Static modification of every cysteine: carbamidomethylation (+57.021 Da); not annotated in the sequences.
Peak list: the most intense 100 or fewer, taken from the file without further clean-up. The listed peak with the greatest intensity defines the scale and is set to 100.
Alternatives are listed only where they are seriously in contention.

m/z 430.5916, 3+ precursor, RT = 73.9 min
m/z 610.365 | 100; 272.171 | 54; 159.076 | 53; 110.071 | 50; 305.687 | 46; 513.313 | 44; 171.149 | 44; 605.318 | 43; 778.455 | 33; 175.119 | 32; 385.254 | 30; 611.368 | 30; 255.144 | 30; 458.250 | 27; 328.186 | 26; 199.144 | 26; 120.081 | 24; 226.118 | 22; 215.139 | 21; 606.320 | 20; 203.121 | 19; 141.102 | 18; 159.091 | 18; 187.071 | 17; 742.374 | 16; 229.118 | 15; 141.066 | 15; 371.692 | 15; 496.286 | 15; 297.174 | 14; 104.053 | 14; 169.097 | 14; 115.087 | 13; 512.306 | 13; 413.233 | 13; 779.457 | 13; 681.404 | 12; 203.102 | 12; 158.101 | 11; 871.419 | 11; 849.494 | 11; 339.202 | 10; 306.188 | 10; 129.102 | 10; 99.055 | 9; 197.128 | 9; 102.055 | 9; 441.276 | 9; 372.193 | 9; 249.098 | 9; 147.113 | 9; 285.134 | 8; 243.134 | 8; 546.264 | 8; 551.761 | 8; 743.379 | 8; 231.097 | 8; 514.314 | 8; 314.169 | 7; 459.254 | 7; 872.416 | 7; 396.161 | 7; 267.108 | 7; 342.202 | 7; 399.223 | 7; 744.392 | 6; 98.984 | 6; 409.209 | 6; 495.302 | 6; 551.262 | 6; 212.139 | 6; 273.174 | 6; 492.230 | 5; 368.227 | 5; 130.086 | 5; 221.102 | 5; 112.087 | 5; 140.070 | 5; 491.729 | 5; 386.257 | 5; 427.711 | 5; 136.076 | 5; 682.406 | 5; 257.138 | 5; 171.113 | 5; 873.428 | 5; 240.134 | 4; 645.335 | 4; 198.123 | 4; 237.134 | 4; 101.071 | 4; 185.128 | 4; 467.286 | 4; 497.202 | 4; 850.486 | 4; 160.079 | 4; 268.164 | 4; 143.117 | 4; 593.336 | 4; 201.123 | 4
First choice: VVEIAPAPQLPR
P(correct): 0.99
Modified residues: none; Precursor mass error: +2.1 ppm; Cleavages seen: 10 of 11; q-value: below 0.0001; Protein's organism: Mytilus edulis; Residues whose order the peaks leave open: none
Explained peaks: y5 (610.365), y2 (272.171), y5++ (305.687), y4 (513.313), a2 (171.149), y7 (778.455), y1 (175.119), y3 (385.254), y5 isotope (611.368), y2-NH3 (255.144), b3 (328.186), b2 (199.144), int. PQ (226.118), int. EI-CO (215.139), int. AP-CO (141.102), int. VE (229.118), y4-NH3 (496.286), y5-NH3++ (297.174), int. AP (169.097), b5 (512.306), y7 isotope (779.457), y6 (681.404), y8 (849.494), int. PQL (339.202), y5++ isotope (306.188), imm. E (102.055), int. EI (243.134), y4 isotope (514.314), int. EIA (314.169), int. VEI (342.202), y4-H2O (495.302), y2 isotope (273.174), y3-NH3 (368.227), imm. R-NH3 (112.087), y3 isotope (386.257), y6 isotope (682.406), int. APA (240.134), int. PQ-CO (198.123), imm. Q (101.071), int. IA (185.128), y5-NH3 (593.336), int. VE-CO (201.123)

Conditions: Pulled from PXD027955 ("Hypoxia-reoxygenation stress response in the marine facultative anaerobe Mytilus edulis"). Biological source: Mytilus edulis. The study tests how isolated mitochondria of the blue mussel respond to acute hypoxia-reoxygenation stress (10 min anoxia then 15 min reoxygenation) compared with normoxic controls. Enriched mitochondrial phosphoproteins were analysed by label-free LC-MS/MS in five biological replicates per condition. Sample conditions: material: digestive gland mitochondria; extract: phosphoprotein enrichment; treatment: normoxic control. Cleavage enzyme: trypsin. Mass spectrometer used: Q Exactive.